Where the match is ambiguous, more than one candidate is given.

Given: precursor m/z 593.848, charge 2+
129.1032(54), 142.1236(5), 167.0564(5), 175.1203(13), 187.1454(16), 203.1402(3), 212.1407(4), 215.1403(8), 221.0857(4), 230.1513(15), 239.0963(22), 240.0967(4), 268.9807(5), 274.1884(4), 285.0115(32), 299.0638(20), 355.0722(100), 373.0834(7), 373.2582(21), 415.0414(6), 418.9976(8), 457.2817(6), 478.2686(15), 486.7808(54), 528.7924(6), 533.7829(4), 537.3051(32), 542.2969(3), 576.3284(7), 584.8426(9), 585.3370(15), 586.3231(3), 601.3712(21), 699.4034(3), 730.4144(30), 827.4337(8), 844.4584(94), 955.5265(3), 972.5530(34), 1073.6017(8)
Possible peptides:
1. LTKNEIDVVR, probability 99%
Monoisotopic mass: 1185.6717 Da
Share of listed intensity explained: 59%
Protein match: Tumor necrosis factor receptor superfamily member 10A (TNFRSF10A, O00220)
Protein positions: 389-398
Taxon: Homo sapiens
Residues whose order the peaks leave open: none
Ions assigned:
129.1032(54) = unknown, 142.1236(5) = unknown, 167.0564(5) = unknown, 175.1203(13) = y1, 187.1454(16) = a2, 203.1402(3) = unknown, 212.1407(4) = TK-H2O internal, 215.1403(8) = b2, 221.0857(4) = unknown, 230.1513(15) = TK internal, 239.0963(22) = unknown, 240.0967(4) = unknown, 268.9807(5) = unknown, 274.1884(4) = y2, 285.0115(32) = unknown, 299.0638(20) = unknown, 355.0722(100) = unknown, 373.0834(7) = unknown, 373.2582(21) = y3, 415.0414(6) = unknown, 418.9976(8) = unknown, 457.2817(6) = b4, 478.2686(15) = y8-NH3++, 486.7808(54) = y8++, 528.7924(6) = y9-NH3++, 533.7829(4) = unknown, 537.3051(32) = y9++, 542.2969(3) = unknown, 576.3284(7) = unknown, 584.8426(9) = precursor-H2O++, 585.3370(15) = precursor-NH3++, 586.3231(3) = b5, 601.3712(21) = y5, 699.4034(3) = b6, 730.4144(30) = y6, 827.4337(8) = y7-NH3, 844.4584(94) = y7, 955.5265(3) = y8-NH3, 972.5530(34) = y8, 1073.6017(8) = y9

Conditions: Origin (species): Homo sapiens. Fragmentation by HCD.